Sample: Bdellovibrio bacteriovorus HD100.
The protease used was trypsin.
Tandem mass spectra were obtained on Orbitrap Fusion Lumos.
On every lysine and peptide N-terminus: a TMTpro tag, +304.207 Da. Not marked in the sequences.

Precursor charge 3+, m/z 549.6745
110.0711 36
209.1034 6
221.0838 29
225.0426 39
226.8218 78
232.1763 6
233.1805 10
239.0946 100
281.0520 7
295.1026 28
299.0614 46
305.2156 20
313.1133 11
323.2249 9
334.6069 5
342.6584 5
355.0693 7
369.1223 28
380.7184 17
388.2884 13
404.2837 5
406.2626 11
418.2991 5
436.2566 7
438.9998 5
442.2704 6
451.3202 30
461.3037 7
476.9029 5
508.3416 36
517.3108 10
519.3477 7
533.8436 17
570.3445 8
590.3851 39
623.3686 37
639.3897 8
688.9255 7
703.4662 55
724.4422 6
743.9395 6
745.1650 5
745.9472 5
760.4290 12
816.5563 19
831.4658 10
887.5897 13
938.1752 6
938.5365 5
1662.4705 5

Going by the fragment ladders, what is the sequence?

In neutral form, the 3+ precursor at m/z 549.6745 has a mass of 1646.002 Da.

y ladder, read from the C-terminal end, beginning with water plus a proton (19.018):
y1 451.3202: +432.3024 = K(+304.21)
y2 508.3416: +57.0214 = G
y3 623.3686: +115.0270 = D
y4 760.4290: +137.0604 = H
y5 831.4658: +71.0368 = A
Between the last y ion and the whole peptide (MH+): 815.54 = unidentified residues

b series | from N-terminus | start H+ (1.007):
b1 406.2626: +405.2553 = T with the terminal +304.21
b2 519.3477: +113.0851 = L/I
b3 590.3851: +71.0374 = A
b4 703.4662: +113.0811 = L/I
b5 816.5563: +113.0901 = L/I
b6 887.5897: +71.0334 = A

TLALIAHDGK matches; calculated mass 1646.001 Da. Note that the steps do not separate L from I.

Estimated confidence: 99%
Labelled peaks:
451.32	y1 +K
508.34	y2 +G
623.37	y3 +D
760.43	y4 +H
380.72	y4++
831.47	y5 +A
406.26	b1 +T
519.35	b2 +L
590.39	b3 +A
703.47	b4 +L
816.56	b5 +I
887.59	b6 +A
570.34	b8++ +HD
110.07	H immonium
305.22	tag ion